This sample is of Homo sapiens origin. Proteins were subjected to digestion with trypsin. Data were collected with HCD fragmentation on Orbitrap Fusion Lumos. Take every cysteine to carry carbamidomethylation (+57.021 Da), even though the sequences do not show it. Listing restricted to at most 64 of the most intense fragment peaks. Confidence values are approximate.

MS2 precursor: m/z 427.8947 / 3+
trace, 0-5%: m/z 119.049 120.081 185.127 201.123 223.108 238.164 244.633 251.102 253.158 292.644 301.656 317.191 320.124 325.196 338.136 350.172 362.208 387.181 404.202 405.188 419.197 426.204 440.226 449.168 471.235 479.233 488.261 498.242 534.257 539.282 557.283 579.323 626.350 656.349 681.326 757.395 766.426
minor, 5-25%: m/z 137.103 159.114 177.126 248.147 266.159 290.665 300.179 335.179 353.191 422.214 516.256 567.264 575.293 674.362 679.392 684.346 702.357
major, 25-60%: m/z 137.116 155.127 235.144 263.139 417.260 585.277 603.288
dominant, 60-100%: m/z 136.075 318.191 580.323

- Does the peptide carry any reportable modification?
  Yes. Modification list: a heavy SILAC label on K1 and a heavy SILAC label on K10.

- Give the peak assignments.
  155.13 y1, 318.19 y2, 417.26 y3, 580.32 y4, 290.67 y4++, 679.39 y5, 766.43 y6, 266.16 b2, 353.19 b3, 516.26 b4, 603.29 b5, 702.36 b6, 137.12 y1-H2O, 300.18 y2-H2O, 248.15 b2-H2O, 335.18 b3-H2O, 498.24 b4-H2O, 585.28 b5-H2O, 684.35 b6-H2O, 238.16 a2, 325.20 a3, 488.26 a4, 575.29 a5, 674.36 a6, 223.11 int SY-CO, 235.14 int VY-CO, 251.10 int SY, 263.14 int VY, 320.12 int SYS-H2O, 338.14 int SYS, 350.17 int YSV, 362.21 int VYV, 426.20 int YVY, 136.08 Y immonium

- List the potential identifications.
  K[Label:13C(6)15N(2)]ESYSVYVYK[Label:13C(6)15N(2)] (99%)

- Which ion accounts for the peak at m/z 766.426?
  That's y6 at m/z 766.426, in other words the last 6 residues (SVYVYK), charge 1+.

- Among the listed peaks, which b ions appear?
  b2, b3, b4, b5 and b6.

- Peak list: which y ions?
  y1, y2, y3, y4, y5 and y6.